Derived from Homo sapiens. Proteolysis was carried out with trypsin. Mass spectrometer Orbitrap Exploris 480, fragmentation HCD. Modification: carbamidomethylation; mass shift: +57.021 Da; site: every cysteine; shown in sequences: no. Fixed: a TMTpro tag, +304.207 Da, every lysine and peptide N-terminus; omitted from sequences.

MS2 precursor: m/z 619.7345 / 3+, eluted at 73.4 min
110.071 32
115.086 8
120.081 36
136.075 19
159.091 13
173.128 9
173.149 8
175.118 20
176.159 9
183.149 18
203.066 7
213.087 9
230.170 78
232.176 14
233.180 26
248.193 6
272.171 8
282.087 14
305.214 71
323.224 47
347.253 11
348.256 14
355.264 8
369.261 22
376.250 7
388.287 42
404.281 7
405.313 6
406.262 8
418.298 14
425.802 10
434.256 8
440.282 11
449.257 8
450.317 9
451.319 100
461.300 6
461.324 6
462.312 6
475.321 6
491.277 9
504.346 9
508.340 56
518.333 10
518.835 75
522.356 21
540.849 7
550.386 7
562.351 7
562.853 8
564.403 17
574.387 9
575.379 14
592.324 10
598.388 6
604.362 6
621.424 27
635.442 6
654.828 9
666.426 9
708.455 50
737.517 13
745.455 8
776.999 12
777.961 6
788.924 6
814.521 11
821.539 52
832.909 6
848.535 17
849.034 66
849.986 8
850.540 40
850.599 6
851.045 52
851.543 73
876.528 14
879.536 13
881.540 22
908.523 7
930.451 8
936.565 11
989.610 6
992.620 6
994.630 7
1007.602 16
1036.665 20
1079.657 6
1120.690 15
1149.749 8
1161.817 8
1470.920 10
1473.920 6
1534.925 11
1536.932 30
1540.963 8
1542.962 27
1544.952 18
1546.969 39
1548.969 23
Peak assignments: y_1 +K (451.319); y_2 +G (508.340); y_3 +L (621.424); y_4 +S (708.455); y_5 +I (821.539); y_6 +D (936.565); y_7 +A (1007.602); y_8 +L (1120.690); b_1 +K (737.517); b_1++ (369.261); b_2 +L (850.599); b_2++ (425.802); b_3++ +A (461.324); b_4 +D (1036.665); b_4++ (518.835); b_5 +I (1149.749); b_5++ (575.379); b_7-H2O++ (666.426); cleaved tag (305.214)
Peptide matches:
1. KLADISLGK - 0.99
Modified residues: only the fixed ones
Molecular formula: C66[13C]21H152N14[15N]6O22
Calculated mass: 1856.1917 Da
Mass error: -5.4 ppm
Taxon: Homo sapiens
Observed mass: 1856.182 Da
Residues the ladder does not order: none